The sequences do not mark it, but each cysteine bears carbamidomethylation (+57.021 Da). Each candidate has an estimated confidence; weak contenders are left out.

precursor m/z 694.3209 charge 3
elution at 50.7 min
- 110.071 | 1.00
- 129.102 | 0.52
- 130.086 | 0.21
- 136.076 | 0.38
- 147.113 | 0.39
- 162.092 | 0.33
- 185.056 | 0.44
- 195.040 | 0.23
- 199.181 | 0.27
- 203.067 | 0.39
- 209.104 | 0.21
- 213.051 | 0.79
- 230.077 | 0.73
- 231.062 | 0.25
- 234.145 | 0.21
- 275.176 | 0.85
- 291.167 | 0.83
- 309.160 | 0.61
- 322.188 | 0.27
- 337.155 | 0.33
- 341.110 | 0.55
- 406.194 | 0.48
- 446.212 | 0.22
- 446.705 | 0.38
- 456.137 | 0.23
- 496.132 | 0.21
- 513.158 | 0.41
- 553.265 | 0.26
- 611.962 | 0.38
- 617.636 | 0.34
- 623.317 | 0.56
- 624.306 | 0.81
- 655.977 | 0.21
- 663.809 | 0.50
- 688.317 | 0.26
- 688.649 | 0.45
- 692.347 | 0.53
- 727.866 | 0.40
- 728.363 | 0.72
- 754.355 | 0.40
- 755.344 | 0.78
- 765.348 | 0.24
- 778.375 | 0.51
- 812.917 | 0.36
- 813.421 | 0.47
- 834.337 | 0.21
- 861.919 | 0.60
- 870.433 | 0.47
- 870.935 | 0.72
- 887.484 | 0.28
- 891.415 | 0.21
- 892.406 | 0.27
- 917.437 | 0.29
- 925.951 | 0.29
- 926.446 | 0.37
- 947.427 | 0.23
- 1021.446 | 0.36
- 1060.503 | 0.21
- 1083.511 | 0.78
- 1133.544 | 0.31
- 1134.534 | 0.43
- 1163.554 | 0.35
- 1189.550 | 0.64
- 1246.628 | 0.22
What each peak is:
147.113 → y1
234.145 → y2
291.167 → y3
623.317 → y6
754.355 → y7
891.415 → y8
446.212 → y8^2+
1133.544 → y10
1246.628 → y11
692.347 → y12^2+
727.866 → y13^2+
812.917 → y15^2+
870.433 → y16^2+
925.951 → y17^2+
617.636 → y17^3+
655.977 → y18^3+
231.062 → b2
765.348 → b14^2+
129.102 → y1-18
130.086 → y1-17
861.919 → y16-17^2+
917.437 → y17-17^2+
213.051 → b2-18
496.132 → b5-18
203.067 → a2
688.317 → prec-18^3+
688.649 → prec-17^3+
322.188 → internal LAH
110.071 → immonium H
813.421 → y15^2+ isotope
870.935 → y16^2+ isotope
926.446 → y17^2+ isotope
ID: DDQ(-nh3)DGLAHLLEHMAFNGSK, 85%
Modifications: ammonia loss on Q3 | Elemental formula: C89H133N25O31S | Monoisotopic mass: 2079.9320 Da | Bonds covered: 15 of 18 | Observed mass: 2079.941 Da

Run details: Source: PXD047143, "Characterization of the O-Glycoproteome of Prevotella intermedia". Sample organism: Prevotella intermedia ATCC 25611 = DSM 20706. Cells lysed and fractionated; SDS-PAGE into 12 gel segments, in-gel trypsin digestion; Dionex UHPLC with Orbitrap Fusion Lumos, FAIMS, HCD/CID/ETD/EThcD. Sample conditions: strain: ATCC 25611. The digestion used trypsin. For these measurements the instrument was Orbitrap Fusion Lumos.